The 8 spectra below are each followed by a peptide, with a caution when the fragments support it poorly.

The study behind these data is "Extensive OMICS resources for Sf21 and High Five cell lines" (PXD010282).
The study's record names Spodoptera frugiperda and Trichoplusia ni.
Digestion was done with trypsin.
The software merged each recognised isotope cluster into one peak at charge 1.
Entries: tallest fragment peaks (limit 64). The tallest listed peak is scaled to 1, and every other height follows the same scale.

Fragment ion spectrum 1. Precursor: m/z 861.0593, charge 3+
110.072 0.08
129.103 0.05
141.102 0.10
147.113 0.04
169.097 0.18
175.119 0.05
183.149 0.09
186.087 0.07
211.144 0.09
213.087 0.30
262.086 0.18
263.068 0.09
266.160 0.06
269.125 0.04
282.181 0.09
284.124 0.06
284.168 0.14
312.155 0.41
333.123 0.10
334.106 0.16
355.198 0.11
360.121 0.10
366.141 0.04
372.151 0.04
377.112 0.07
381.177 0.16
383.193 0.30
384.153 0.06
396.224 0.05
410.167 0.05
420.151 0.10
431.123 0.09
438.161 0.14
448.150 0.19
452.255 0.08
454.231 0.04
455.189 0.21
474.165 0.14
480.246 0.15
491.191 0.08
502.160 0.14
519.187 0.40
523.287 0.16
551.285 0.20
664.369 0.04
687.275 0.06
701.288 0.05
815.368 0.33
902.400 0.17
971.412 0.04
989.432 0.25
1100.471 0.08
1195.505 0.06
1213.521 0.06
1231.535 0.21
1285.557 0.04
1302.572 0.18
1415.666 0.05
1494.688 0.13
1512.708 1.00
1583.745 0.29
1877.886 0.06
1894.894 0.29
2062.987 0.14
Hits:
  ADM[Oxidation]NAPAPDVAPLANQSSPW[Dioxidation]SEHK [0.85]
  something else [0.15]
Explained intensity: 85% | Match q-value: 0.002
What each peak is: {"1512.71": "y13", "312.16": "int(PDV)", "519.19": "b5", "815.37": "y6", "213.09": "int(PD)", "383.19": "int(APDV)", "1583.75": "y14", "1894.89": "y17", "989.43": "y8", "1231.54": "y10", "455.19": "b5-CH4SO", "551.29": "int(PAPDVA)", "448.15": "b4", "262.09": "int(M[Oxidation]N)", "1302.57": "y11", "169.10": "int(AP)", "902.40": "y7", "381.18": "int(PAPD)", "334.11": "b3", "480.25": "int(PAPDV)", "502.16": "b5-NH3", "2062.99": "y19", "1494.69": "y13-H2O", "420.15": "a4", "333.12": "int(M[Oxidation]NA)", "141.10": "int(AP-CO)", "263.07": "int(DM[Oxidation])", "183.15": "int(PL-CO)", "282.18": "int(APL)", "431.12": "b4-NH3", "211.14": "int(PL)", "1100.47": "y9-NH3", "491.19": "a5", "110.07": "H immonium", "186.09": "int(NA)", "377.11": "int(DM[Oxidation]N)", "1213.52": "y10-H2O", "266.16": "y2-H2O", "687.28": "b7", "284.12": "int(APD)", "384.15": "b4-CH4SO", "701.29": "y5-NH3", "1415.67": "y12", "129.10": "y1-H2O", "396.22": "int(PLAN)", "147.11": "y1"}

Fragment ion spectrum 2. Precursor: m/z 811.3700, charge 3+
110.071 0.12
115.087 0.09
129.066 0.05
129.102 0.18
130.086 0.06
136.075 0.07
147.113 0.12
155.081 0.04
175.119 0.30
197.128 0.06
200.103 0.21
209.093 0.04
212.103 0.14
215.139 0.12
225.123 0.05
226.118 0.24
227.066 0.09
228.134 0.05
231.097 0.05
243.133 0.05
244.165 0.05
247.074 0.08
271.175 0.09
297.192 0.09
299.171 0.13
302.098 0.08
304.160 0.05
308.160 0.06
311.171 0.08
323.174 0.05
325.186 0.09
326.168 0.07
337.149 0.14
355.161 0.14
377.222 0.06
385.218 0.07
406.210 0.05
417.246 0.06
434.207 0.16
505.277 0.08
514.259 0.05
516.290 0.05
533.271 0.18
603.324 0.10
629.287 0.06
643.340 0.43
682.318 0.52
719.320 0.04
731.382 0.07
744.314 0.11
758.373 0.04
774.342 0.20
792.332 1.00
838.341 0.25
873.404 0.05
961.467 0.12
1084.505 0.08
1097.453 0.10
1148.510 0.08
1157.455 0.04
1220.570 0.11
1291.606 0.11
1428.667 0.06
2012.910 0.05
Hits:
  EDGVQLDGSTHAC[Carbamidomethyl]VTEQSGGGVAR picked at isotope +2 [0.90]
Explained intensity: 18% | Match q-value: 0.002
What each peak is: {"175.12": "y1", "961.47": "y10", "110.07": "H immonium", "1220.57": "y12", "1291.61": "y13", "603.32": "y7", "227.07": "b2-H2O", "1084.51": "y22-H2O++", "302.10": "b3", "731.38": "y8", "385.22": "y4-NH3", "1428.67": "y14", "516.29": "y6", "2012.91": "y20-NH3"}

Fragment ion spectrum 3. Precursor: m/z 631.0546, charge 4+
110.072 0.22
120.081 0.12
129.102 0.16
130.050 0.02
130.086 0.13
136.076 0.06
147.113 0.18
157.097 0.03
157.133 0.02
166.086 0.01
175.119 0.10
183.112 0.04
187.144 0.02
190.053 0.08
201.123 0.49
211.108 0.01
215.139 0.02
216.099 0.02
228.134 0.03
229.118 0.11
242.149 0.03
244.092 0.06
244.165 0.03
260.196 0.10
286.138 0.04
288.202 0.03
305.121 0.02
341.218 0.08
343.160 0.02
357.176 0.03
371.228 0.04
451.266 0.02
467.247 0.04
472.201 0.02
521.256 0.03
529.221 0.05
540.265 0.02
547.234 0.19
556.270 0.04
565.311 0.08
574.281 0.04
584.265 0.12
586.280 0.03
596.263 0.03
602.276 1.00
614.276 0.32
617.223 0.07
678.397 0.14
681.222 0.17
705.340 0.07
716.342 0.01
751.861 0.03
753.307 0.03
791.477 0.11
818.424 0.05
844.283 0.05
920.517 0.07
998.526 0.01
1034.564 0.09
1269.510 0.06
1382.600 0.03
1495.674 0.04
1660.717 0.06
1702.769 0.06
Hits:
  M[Oxidation]IQPDY[Phospho]PSALGLLAHLNSDELK [0.70]
  M[Oxidation]IQPDYPS[Phospho]ALGLLAHLNSDELK [0.05]
  something else [0.25]
Too few site-determining ions to place the modification firmly.
What each peak is, taking the likeliest candidate: {"110.07": "H immonium", "147.11": "y1", "129.10": "y1-H2O", "130.09": "y1-NH3", "260.20": "y2", "705.34": "y6", "136.08": "Y immonium", "1269.51": "b11", "844.28": "b6", "818.42": "y7", "1495.67": "b13", "371.23": "y3-H2O", "1382.60": "b12"}

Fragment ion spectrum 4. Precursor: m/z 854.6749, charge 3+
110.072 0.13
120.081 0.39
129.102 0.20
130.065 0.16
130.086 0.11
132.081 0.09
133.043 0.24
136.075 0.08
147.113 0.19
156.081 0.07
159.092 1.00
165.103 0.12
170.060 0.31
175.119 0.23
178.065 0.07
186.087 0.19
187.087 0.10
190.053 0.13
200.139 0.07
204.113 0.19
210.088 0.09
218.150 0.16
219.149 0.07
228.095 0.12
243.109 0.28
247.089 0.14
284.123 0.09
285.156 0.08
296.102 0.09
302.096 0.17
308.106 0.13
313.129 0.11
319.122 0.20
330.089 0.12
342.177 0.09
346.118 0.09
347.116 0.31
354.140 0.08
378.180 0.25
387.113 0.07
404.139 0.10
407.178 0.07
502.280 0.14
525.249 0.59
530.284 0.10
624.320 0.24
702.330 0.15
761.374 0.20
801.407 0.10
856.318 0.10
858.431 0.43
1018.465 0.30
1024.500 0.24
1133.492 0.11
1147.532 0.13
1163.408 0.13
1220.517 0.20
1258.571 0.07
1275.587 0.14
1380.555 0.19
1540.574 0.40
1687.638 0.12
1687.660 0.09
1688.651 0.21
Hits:
  WC[Carbamidomethyl]GQGGQVFC[Carbamidomethyl]C[Carbamidomethyl]SDC[Carbamidomethyl]PHVFC[Carbamidomethyl]AK picked at isotope +2 [0.98]
Explained intensity: 65% | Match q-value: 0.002
What each peak is: {"159.09": "W immonium", "525.25": "y4", "858.43": "y7", "1540.57": "y12", "120.08": "F immonium", "347.12": "b2", "1018.47": "y8", "243.11": "int(GQG)", "378.18": "y3", "133.04": "C(cam) immonium", "624.32": "y5", "1688.65": "y13 isotope", "1220.52": "y10", "129.10": "y1-H2O", "319.12": "a2", "761.37": "y6", "1380.56": "y11", "147.11": "y1", "186.09": "int(GQ)", "218.15": "y2", "308.11": "int(FC[Carbamidomethyl])", "110.07": "H immonium", "1163.41": "b19-NH3++", "1687.64": "y13", "130.09": "y1-NH3", "1133.49": "y9", "404.14": "b3", "346.12": "int(C[Carbamidomethyl]GQ)", "342.18": "int(GGQV)", "285.16": "int(GQV)", "200.14": "y2-H2O"}

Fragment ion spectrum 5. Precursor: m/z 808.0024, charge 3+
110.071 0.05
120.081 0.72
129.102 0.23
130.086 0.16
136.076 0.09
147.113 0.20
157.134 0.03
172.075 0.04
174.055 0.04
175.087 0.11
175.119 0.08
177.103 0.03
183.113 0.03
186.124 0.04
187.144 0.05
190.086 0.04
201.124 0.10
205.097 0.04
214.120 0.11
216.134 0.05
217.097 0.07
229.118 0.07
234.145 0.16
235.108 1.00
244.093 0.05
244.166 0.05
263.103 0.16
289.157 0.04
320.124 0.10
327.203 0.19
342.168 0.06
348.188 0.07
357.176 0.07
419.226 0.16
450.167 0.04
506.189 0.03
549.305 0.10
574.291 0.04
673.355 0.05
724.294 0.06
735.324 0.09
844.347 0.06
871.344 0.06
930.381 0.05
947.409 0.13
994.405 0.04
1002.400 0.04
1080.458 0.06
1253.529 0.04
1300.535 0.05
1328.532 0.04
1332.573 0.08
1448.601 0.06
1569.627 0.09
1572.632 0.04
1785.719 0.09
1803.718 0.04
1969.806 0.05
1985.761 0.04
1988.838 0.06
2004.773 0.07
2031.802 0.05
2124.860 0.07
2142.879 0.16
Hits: unassigned

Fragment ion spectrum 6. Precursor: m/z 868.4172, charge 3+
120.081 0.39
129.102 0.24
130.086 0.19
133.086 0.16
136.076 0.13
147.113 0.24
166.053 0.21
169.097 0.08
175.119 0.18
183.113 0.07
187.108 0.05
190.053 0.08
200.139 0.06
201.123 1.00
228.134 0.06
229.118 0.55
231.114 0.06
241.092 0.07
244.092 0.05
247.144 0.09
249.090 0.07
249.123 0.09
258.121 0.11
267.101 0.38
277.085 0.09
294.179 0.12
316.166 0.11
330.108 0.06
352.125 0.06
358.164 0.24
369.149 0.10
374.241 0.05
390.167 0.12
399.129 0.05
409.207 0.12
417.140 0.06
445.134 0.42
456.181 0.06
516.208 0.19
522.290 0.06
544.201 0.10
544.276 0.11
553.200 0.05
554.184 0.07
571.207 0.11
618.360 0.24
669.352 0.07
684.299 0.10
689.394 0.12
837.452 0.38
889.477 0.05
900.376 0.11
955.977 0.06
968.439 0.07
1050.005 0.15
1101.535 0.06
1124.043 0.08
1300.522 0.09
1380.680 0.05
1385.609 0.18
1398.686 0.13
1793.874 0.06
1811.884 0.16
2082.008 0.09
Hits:
  DLEFGMVAINDGLLSTAEAPFGGIK and a calcium ion in place of two protons (+37.947 Da), position not fixed by the fragments [0.40]
  something else [0.60]
What each peak is: {"201.12": "a2", "229.12": "b2", "120.08": "F immonium", "358.16": "b3", "147.11": "y1", "129.10": "y1-H2O", "618.36": "y6", "130.09": "y1-NH3", "1811.88": "y18", "1050.01": "y21++", "689.39": "y7", "316.17": "int(APF)", "1300.52": "b12", "2082.01": "y21-NH3", "228.13": "int(GGI)", "1793.87": "y18-H2O", "955.98": "y19++", "374.24": "y4", "889.48": "y9"}

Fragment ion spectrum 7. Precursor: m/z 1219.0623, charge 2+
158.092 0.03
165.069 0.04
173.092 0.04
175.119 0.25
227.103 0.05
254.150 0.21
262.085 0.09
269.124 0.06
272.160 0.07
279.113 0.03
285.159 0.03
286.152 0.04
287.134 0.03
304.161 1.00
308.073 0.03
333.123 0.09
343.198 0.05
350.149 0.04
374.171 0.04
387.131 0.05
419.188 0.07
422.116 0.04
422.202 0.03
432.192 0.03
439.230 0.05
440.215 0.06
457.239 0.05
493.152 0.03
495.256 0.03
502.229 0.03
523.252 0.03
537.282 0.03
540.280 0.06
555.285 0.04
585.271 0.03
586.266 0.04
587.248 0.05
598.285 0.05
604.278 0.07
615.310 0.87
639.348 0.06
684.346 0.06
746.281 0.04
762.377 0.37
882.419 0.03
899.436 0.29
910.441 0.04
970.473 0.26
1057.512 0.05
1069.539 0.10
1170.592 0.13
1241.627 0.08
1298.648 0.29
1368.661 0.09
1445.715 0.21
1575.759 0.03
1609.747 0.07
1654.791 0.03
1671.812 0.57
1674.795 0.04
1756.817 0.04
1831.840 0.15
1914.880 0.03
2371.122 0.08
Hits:
  ATVANM[Oxidation]C[Carbamidomethyl]PEFGATVAHFPVDER picked at isotope +2 [0.99]
Explained intensity: 87% | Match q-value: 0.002
What each peak is: {"304.16": "y2", "615.31": "y5", "1671.81": "y15", "762.38": "y6", "899.44": "y7", "1298.65": "y12", "970.47": "y8", "175.12": "y1", "254.15": "b3-H2O", "1445.72": "y13", "1831.84": "y16", "1170.59": "y10", "1069.54": "y9", "333.12": "int(ANM[Oxidation])", "262.09": "int(NM[Oxidation])", "1241.63": "y11", "604.28": "b6", "419.19": "y3", "272.16": "b3", "1609.75": "b16-CH4SO", "540.28": "b6-CH4SO", "440.22": "b5-NH3", "227.10": "int(PE)", "587.25": "b6-NH3", "343.20": "b4", "457.24": "b5", "439.23": "b5-H2O", "598.29": "y5-NH3", "387.13": "int(C[Carbamidomethyl]PE)", "173.09": "b2", "422.12": "int(NM[Oxidation]C[Carbamidomethyl])", "1756.82": "b17-CH4SO", "374.17": "int(PEF)", "286.15": "y2-H2O", "586.27": "b6-H2O", "308.07": "int(M[Oxidation]C[Carbamidomethyl])", "287.13": "y2-NH3", "502.23": "int(PEFGA)", "1654.79": "y15-NH3", "432.19": "int(VANM[Oxidation])", "158.09": "y1-NH3", "1914.88": "y17-CH4SO", "493.15": "int(ANM[Oxidation]C[Carbamidomethyl])"}

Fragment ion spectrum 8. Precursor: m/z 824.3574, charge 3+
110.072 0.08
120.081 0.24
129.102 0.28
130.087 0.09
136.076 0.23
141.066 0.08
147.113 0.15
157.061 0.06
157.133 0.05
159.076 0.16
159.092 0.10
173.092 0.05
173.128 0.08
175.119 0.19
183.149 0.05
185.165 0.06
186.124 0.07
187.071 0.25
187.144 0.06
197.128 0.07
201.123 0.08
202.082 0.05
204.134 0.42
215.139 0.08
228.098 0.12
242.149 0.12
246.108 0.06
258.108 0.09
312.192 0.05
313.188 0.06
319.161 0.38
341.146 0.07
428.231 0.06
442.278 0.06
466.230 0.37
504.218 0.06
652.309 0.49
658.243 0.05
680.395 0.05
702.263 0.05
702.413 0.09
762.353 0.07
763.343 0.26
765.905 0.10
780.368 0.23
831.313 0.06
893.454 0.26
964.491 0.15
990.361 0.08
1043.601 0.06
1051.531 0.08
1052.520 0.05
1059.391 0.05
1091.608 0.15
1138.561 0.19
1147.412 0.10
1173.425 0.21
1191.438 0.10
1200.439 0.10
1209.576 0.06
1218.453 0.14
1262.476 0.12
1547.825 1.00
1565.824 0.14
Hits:
  GEATVTYEDSNAASSAIQWFDGK and an aluminium ion in place of three protons (+23.958 Da), position not fixed by the fragments [0.90]
What each peak is: {"652.31": "y5", "204.13": "y2", "319.16": "y3", "466.23": "y4", "129.10": "y1-H2O", "763.34": "y6-NH3", "893.45": "y7", "187.07": "b2", "120.08": "F immonium", "780.37": "y6", "136.08": "Y immonium", "1173.43": "b11-H2O", "1138.56": "y10", "159.08": "a2", "147.11": "y1", "964.49": "y8", "242.15": "int(IQ)", "1262.48": "b12", "228.10": "int(ASS-H2O)", "159.09": "W immonium", "1191.44": "b11", "258.11": "b3", "130.09": "y1-NH3", "173.13": "int(TV-CO)", "201.12": "int(TV)", "990.36": "b9", "186.12": "y2-H2O", "341.15": "b4-H2O", "762.35": "y6-H2O", "246.11": "int(ASS)", "428.23": "int(IQW)", "313.19": "int(AIQ)", "1059.39": "b10-H2O", "202.08": "int(SN)", "173.09": "int(AT)"}